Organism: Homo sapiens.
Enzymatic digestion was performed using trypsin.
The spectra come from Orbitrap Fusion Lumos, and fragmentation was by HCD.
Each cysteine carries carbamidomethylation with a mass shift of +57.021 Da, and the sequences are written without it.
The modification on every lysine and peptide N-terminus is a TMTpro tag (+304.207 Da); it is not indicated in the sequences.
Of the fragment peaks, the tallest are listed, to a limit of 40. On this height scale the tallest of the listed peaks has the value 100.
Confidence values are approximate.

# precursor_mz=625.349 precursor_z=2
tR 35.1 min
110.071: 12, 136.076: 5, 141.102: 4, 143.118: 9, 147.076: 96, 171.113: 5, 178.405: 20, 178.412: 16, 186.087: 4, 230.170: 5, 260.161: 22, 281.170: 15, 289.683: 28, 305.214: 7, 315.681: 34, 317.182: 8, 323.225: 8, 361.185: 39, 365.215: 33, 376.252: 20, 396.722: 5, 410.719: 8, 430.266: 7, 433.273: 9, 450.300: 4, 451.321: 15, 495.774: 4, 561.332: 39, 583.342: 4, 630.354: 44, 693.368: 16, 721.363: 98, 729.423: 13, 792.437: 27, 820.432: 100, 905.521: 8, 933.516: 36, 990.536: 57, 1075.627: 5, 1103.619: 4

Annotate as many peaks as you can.
147.076 is y1 | 260.161 is y2 | 317.182 is y3 | 430.266 is y4 | 376.252 is b1 | 433.273 is b2 | 561.332 is b3 | 721.363 is b4 | 820.432 is b5 | 933.516 is b6 | 990.536 is b7 | 1103.619 is b8 | 693.368 is a4 | 792.437 is a5 | 905.521 is a6 | 1075.627 is a8 | 143.118 is IG-28 internal | 171.113 is IG internal | 186.087 is GQ internal | 305.214 is intact tag

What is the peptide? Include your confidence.
AGQCVIGLQ
Confidence: 0.99